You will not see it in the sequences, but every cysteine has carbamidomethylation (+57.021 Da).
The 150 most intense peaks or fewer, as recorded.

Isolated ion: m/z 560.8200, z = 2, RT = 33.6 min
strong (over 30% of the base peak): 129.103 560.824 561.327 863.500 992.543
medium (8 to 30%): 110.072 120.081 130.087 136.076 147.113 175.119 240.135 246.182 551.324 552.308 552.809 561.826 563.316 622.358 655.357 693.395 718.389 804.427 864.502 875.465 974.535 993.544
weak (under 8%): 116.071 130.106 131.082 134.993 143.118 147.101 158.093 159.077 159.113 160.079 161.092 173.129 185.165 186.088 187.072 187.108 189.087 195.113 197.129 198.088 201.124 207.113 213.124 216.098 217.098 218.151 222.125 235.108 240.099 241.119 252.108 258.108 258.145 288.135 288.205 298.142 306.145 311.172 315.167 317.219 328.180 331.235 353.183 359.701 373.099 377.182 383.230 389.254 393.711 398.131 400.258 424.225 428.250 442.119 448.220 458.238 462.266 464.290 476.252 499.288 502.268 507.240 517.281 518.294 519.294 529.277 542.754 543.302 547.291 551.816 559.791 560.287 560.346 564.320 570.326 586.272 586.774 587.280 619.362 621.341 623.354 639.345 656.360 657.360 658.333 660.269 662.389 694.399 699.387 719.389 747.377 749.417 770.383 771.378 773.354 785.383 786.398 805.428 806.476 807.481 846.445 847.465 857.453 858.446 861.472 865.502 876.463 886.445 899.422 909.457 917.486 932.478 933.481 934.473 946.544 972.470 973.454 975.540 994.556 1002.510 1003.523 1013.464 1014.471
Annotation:
| m/z | ion |
|---|---|
| 147.11 | y1 |
| 246.18 | y2 |
| 317.22 | y3 |
| 464.29 | y4 |
| 551.32 | y5 |
| 622.36 | y6 |
| 693.40 | y7 |
| 806.48 | y8 |
| 863.50 | y9 |
| 992.54 | y10 |
| 258.15 | b2 |
| 315.17 | b3 |
| 428.25 | b4 |
| 499.29 | b5 |
| 570.33 | b6 |
| 657.36 | b7 |
| 804.43 | b8 |
| 875.47 | b9 |
| 974.54 | b10 |
| 129.10 | y1-H2O |
| 130.09 | y1-NH3 |
| 240.14 | b2-H2O |
| 241.12 | b2-NH3 |
| 298.14 | b3-NH3 |
| 639.35 | b7-H2O |
| 393.71 | b8-H2O++ |
| 857.45 | b9-H2O |
| 400.26 | a4 |
| 847.47 | a9 |
| 946.54 | a10 |
| 551.82 | precursor-H2O++ |
| 552.31 | precursor-NH3++ |
| 560.82 | precursor++ |
| 131.08 | int. AS-CO |
| 159.08 | int. AS |
| 187.07 | int. EG |
| 207.11 | int. SF-CO |
| 217.10 | int. SF-H2O |
| 235.11 | int. SF |
| 288.14 | int. ASF-H2O |
| 306.15 | int. ASF |
| 377.18 | int. AASF |
| 120.08 | immonium F |
| 130.11 | y1-H2O 13C |
| 552.81 | precursor-NH3++ 13C |
| 561.33 | precursor++ 13C |
| 561.83 | precursor++ 13C2 |
| 694.40 | y7 13C |
| 805.43 | b8 13C |
| 807.48 | y8 13C |
| 864.50 | y9 13C |
| 865.50 | y9 13C2 |
| 876.46 | b9 13C |
| 975.54 | b10 13C |
| 993.54 | y10 13C |
Likeliest peptide: KEGIAASFAVK
Estimated confidence: 90%
Mods: none; Calculated monoisotopic mass: 1119.6288 Da; Precursor error: -3.0 ppm; Source protein: eIF5-mimic protein 1 (BZW2, Q9Y6E2); Protein positions: 179-189; Protein's organism: Homo sapiens; Observed mass: 1119.625 Da

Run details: The biological material was derived from Homo sapiens. Fragmentation = HCD.